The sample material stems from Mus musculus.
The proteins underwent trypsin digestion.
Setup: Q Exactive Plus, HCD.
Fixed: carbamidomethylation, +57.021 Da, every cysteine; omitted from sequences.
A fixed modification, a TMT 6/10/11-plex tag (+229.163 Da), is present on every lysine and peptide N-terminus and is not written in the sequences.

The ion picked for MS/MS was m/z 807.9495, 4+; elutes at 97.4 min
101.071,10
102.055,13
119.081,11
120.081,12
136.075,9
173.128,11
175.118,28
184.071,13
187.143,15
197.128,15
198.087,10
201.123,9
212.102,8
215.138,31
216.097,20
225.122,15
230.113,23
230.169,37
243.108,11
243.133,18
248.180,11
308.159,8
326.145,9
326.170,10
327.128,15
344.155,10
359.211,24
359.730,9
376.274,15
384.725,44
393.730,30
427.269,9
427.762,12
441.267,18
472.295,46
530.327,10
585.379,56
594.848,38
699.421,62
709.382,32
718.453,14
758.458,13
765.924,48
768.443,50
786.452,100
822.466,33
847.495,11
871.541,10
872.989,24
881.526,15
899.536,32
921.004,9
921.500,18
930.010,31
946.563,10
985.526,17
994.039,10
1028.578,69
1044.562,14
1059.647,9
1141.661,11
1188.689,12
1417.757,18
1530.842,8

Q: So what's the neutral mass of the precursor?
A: 3227.769 Da, i.e. (m/z − 1.00728) × 4.

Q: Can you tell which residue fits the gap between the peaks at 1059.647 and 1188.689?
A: The gap amounts to 129.042; the matching residue is glutamate (E) at residue mass 129.043.

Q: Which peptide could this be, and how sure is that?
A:
1. ELLNSIELTQNTLINDELVEWKR - secure, 99%

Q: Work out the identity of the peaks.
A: imm Q at 101.071, imm E at 102.055, internal SI-CO at 173.128, y1 at 175.118, internal LT-CO at 187.143, internal LT-H2O at 197.128, internal NT-H2O at 198.087, internal SI at 201.123, internal TQ-H2O at 212.102, internal LT at 215.138, internal NT at 216.097, internal IE-H2O at 225.122, internal TQ at 230.113, tag ion at 230.169, internal QN at 243.108, internal IE at 243.133, internal TQN-H2O at 326.145, internal TQN at 344.155, b1 at 359.211, y3²⁺ at 359.730, b2 at 472.295, y6²⁺ at 530.327, b3 at 585.379, y7²⁺ at 594.848, b4 at 699.421, y9²⁺ at 709.382, y3 at 718.453, a5 at 758.458, y10²⁺ at 765.924, b5-H2O at 768.443, b5 at 786.452, y11²⁺ at 822.466, y4 at 847.495, a6 at 871.541, y12²⁺ at 872.989, b6-H2O at 881.526, b6 at 899.536, y13-H2O²⁺ at 921.004, y13-NH3²⁺ at 921.500, y13²⁺ at 930.010, y5 at 946.563, y14-NH3²⁺ at 985.526, y14²⁺ at 994.039, b7 at 1028.578, y15²⁺ at 1044.562, y6 at 1059.647, b8 at 1141.661, y7 at 1188.689, y9 at 1417.757, y10 at 1530.842